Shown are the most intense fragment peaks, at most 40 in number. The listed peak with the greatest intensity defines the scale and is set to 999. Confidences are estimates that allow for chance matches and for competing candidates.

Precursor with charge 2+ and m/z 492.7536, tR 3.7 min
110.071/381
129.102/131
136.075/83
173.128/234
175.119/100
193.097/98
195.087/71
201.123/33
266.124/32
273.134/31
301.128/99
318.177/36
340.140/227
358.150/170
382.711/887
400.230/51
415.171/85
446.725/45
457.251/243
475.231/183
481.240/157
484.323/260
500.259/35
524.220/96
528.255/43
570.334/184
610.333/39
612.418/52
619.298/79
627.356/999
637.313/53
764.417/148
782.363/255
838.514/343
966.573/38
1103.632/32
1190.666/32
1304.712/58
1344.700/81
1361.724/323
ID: GYHGLGPQR (99%)
Modified residues: none; Monoisotopic mass: 983.4937 Da; Mass error: -1.1 ppm; Explained intensity: 61%; Backbone bonds with an ion: 6 of 8; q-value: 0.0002; Residues the ladder does not order: G1-Y2, P7-Q8
Labelled peaks: immonium H at 110.07, immonium Y at 136.08, y1 at 175.12, a2 at 193.10, internal-HG at 195.09, internal-YH-CO at 273.13, internal-YH at 301.13, b3-H2O at 340.14, b3 at 358.15, y7(2+) at 382.71, y3 at 400.23, b4 at 415.17, y4 at 457.25, a5 at 500.26, b5 at 528.26, y5 at 570.33, y6-NH3 at 610.33, y6 at 627.36, y7 at 764.42
Probable second peptide in the scan: LGNSHQPEKPLVR, charge 3, m/z 492.28; its peaks: y4 at 484.32, y5 at 612.42, y7 at 838.51, y8 at 966.57, y9 at 1103.63, y10 at 1190.67, y11 at 1304.71, y12 at 1361.72

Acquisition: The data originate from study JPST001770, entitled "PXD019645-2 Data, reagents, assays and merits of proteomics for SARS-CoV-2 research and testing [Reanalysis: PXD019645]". The proteins were cleaved with trypsin. Instrument for these spectra: Orbitrap Fusion Lumos.